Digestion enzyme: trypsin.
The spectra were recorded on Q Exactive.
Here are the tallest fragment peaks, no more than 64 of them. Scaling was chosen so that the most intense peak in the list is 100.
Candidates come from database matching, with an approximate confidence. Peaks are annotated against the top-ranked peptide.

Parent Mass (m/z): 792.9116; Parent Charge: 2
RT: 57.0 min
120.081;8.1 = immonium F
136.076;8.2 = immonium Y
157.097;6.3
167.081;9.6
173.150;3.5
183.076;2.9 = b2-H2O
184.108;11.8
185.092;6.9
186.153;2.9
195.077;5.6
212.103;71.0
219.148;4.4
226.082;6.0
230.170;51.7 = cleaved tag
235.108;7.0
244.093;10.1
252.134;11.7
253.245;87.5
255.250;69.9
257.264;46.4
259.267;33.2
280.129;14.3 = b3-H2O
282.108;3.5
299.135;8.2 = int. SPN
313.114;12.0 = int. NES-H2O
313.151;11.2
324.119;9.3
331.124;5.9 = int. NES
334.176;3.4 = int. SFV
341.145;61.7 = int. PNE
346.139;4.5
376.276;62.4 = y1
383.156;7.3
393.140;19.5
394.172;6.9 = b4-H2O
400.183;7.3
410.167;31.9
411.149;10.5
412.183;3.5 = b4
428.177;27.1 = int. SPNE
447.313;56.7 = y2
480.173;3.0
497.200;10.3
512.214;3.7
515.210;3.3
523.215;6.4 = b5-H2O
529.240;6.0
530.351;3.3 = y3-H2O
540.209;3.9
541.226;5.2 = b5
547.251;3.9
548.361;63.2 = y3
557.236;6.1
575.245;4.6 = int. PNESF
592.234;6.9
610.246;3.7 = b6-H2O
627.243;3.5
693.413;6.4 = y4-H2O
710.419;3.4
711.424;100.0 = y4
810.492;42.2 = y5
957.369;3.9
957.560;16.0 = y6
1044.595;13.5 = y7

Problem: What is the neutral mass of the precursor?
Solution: The value is 1583.809 Da, the product of (m/z − 1.00728) and 2.

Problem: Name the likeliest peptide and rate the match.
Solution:
1. (+42.01)-ASPNESFVYTAK(+229.16) (prob. 99%)

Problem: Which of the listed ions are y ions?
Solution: y1, y2, y3, y4, y5, y6 and y7.

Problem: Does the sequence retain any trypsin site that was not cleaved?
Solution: None present.

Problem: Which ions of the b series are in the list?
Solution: b4 and b5.